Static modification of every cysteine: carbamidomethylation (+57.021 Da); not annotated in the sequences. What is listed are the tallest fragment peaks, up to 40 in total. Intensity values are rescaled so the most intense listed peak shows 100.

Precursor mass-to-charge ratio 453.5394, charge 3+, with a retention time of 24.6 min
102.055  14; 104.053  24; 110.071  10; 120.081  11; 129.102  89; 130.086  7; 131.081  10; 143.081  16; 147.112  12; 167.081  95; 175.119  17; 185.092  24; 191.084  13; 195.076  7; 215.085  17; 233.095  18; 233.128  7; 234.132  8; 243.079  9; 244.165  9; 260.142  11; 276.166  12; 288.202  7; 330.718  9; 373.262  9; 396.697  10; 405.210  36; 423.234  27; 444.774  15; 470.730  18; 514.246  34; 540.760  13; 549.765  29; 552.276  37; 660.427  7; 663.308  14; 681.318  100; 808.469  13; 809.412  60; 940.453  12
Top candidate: EMASMKEEFTR
Match confidence: 99%
PTMs: none
Chemical formula: C56H91N15O20S2
Calculated mass: 1357.6006 Da
Precursor error: -3.1 ppm
Backbone bonds with an ion: 9 of 10
Protein's organism: Homo sapiens
Order taken from the database: E1-M2
Annotated peaks:
  102.055 a1
  104.053 immonium M
  120.081 immonium F
  175.119 y1
  233.095 a2
  243.079 b2-H2O
  260.142 int MK
  276.166 y2
  396.697 y6-NH3++
  405.210 y6++
  423.234 y3
  470.730 y7++
  514.246 y8++
  540.760 y9-H2O++
  549.765 y9++
  552.276 y4
  663.308 y5-H2O
  681.318 y5
  809.412 y6
  940.453 y7

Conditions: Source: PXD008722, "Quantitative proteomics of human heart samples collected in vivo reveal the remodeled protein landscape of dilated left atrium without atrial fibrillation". Sampled organism(s): Homo sapiens. Sample conditions: material: right atrium biopsy; clinical group: mitral valve regurgitation; fraction: 12. Protease for the digest: trypsin. Spectra from Q Exactive, fragmentation method HCD.